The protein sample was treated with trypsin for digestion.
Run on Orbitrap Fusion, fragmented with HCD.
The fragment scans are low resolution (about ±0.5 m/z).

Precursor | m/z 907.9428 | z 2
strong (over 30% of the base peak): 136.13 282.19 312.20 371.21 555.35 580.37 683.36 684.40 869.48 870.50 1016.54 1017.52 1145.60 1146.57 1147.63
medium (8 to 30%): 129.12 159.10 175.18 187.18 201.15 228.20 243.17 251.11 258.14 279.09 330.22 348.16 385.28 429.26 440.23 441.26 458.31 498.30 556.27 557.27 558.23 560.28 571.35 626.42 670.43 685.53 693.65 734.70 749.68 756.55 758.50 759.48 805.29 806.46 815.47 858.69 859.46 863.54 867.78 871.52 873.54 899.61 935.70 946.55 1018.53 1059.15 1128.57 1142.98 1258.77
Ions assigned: {"175.18": "y1+", "312.20": "y2+", "441.26": "y3+", "498.30": "y4+", "555.35": "y5+", "683.36": "y6+", "869.48": "y7+", "1016.54": "y8+", "1145.60": "y9+", "1258.77": "y10+", "758.50": "y12++", "858.69": "y14++", "187.18": "b2+", "429.26": "b4+", "557.27": "b5+", "670.43": "b6+", "946.55": "b8+", "1128.57": "y9-NH3+", "282.19": "b3-H2O+", "556.27": "y5+ 13C", "684.40": "y6+ 13C", "870.50": "y7+ 13C", "1017.52": "y8+ 13C", "1146.57": "y9+ 13C"}
What it could be: {"VSLEQIEFWQGGEHR": "secure"}
Elemental formula: C81H119N23O25 | Theoretical neutral mass: 1813.8747 Da | Mass error: -2.0 ppm | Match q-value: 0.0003 | Residues the ladder does not order: none